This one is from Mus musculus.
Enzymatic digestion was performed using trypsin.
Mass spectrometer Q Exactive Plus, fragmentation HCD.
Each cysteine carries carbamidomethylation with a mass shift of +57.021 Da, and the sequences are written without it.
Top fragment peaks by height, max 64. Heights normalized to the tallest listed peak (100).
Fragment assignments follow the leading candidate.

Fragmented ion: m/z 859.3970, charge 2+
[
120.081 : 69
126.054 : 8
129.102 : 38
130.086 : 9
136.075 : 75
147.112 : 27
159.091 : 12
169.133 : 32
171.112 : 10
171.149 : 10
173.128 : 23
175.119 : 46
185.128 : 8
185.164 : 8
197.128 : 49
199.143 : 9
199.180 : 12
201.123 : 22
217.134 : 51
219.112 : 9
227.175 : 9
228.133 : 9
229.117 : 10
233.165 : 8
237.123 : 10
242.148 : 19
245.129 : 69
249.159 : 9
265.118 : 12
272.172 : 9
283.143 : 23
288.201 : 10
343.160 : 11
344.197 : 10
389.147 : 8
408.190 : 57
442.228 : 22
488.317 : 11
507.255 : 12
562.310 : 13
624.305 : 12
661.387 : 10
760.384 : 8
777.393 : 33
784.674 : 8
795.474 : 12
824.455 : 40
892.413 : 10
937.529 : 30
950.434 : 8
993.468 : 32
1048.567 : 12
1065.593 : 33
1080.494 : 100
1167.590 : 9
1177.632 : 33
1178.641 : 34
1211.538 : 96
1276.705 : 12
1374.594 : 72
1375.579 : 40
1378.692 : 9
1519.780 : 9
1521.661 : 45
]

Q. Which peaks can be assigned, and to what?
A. y1 +R 175.119, y2 +L 288.201, y4 +SI 488.317, y6 +CE 777.393, y7 +D 892.413, y8 +T 993.468, y9 +S 1080.494, y10 +M 1211.538, y11 +Y 1374.594, y12 +F 1521.661, b2 +VP 197.128, b3 +F 344.197, b4 +Y 507.255, a2 169.133, SI-CO internal 173.128, IL-CO internal 199.180, SI internal 201.123, PF-CO internal 217.134, IL internal 227.175, PF internal 245.129, PFY internal 408.190, immonium F 120.081, immonium Y 136.075

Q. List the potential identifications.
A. VPFYMSTDCESILR
Confidence: near certain, 99%